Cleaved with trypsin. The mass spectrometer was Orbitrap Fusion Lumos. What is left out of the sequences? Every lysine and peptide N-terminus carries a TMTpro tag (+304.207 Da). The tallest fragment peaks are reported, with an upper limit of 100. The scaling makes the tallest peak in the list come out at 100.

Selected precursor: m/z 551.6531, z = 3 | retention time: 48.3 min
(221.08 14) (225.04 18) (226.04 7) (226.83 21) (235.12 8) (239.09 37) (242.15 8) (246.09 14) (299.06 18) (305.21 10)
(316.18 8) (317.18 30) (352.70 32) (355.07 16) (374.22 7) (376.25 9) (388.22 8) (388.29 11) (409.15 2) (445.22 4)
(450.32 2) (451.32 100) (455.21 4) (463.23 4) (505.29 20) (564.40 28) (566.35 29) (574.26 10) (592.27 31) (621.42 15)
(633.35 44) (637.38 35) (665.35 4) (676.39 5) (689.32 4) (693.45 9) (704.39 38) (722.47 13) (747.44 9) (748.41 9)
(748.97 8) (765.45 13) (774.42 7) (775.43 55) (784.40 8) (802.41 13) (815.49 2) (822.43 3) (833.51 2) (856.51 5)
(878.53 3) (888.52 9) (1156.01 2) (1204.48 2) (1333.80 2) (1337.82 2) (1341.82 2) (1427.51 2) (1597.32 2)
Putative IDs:
  AEQAALQADK (0.99)
Modified residues: only the fixed ones
Elemental formula: C59[13C]14H123N15[15N]4O23
Monoisotopic mass: 1651.9390 Da
Precursor mass error: -0.9 ppm
Backbone bonds with an ion: 9 of 9
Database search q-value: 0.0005
Measured neutral mass: 1651.937 Da
Stretches of unproven order: none
Annotation: int LQ = 242.15 | whole tag = 305.21 | y4-H2O++ = 374.22 | b1 = 376.25 | y1 = 451.32 | b2 = 505.29 | y2 = 566.35 | b3 = 633.35 | y3 = 637.38 | a4 = 676.39 | b4 = 704.39 | y4-H2O = 747.44 | y4 = 765.45 | b5 = 775.43 | y5 = 878.53 | b6 = 888.52